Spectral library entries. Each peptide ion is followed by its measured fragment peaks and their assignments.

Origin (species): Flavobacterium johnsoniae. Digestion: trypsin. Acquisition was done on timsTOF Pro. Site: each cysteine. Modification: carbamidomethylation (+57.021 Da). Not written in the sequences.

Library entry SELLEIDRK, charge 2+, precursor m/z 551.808
199.162|1
217.077|11
218.091|2
249.096|4
267.109|4
294.152|3
302.174|1 a(3)
303.212|9 y(2)
330.167|16 b(3)
340.151|2
360.696|2
389.194|2
394.705|1
396.131|2
397.194|2
399.159|1
404.242|4
414.175|2
415.256|2 a(4)
418.243|9 y(3)
426.274|2
433.269|1
443.255|5 b(4)
453.250|2
456.766|2
459.205|2
465.784|6
490.785|1
492.186|2
497.212|1
499.798|2
508.293|4 y(8)++
513.307|2 y(4)-H2O
527.260|2
531.324|33 y(4)
533.274|2
543.816|3
544.303|10
553.878|2
554.290|2 b(5)-H2O
566.307|2
572.306|4
579.353|2
584.321|1
603.331|1
610.329|2
614.345|2
619.237|1
626.348|2
642.345|13
645.356|9
649.348|1
660.369|71 y(5)
673.447|1
674.277|1
675.367|2
681.335|2
691.448|2
692.424|3
696.354|1
712.385|1
713.436|2
730.337|1
733.357|2
740.427|1
743.425|1
756.416|3 y(6)-NH3
758.439|7
773.454|81 y(6)
777.496|2
777.919|1
783.424|4
793.431|1
795.422|1
799.406|2
811.488|3
826.498|1
838.510|6
853.488|3
857.441|1
868.545|2
875.439|2
886.532|50 y(7)
886.662|2
889.542|2
922.010|2
923.487|2
936.452|1
941.522|1
962.452|1
965.480|2
973.560|1
975.524|9
977.590|3
989.470|2
993.454|2
997.571|8 y(8)-H2O
1101.484|3
1102.606|100 precursor
1104.622|10
Assignment confidence: high, 99%